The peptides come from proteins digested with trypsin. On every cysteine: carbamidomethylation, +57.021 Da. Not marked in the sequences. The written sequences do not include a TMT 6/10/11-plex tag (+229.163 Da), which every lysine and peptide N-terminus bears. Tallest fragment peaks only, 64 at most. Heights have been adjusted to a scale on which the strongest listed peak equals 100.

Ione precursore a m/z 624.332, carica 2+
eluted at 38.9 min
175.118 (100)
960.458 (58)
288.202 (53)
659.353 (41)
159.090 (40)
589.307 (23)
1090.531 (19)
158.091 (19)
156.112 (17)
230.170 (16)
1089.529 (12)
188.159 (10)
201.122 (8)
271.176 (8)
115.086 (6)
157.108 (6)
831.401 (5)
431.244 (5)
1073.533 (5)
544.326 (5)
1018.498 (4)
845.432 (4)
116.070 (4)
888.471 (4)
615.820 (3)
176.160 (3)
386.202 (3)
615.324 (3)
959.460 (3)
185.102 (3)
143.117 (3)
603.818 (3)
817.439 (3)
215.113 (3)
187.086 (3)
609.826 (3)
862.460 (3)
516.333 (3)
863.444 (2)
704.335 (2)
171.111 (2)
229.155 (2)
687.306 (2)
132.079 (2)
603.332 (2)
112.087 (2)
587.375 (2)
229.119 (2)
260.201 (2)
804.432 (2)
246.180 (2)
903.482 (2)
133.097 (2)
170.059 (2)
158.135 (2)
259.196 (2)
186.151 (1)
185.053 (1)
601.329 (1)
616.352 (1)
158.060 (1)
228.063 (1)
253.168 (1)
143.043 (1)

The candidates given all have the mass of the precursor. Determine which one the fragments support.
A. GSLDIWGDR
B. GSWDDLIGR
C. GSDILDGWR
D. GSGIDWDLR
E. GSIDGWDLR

Result: D, GSGIDWDLR. Matched b and y fragment ions: 2 for A, 2 for B, 2 for C, 10 for D and 7 for E.

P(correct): 99%
Fragment assignments: 175.118 y1, 288.202 y2, 589.307 y4, 704.335 y5, 431.244 b3, 544.326 b4, 659.353 b5, 845.432 b6, 960.458 b7, 1073.533 b8, 157.108 y1-18, 158.091 y1-17, 271.176 y2-17, 386.202 y3-17, 687.306 y5-17, 259.196 a1, 516.333 a4, 817.439 a6, 615.324 precursor-18^2+, 615.820 precursor-17^2+, 143.117 int. GI-28, 171.111 int. GI, 201.122 int. ID-28, 229.119 int. ID, 112.087 Imm-R-17, 159.090 Imm-W, 230.170 tag ion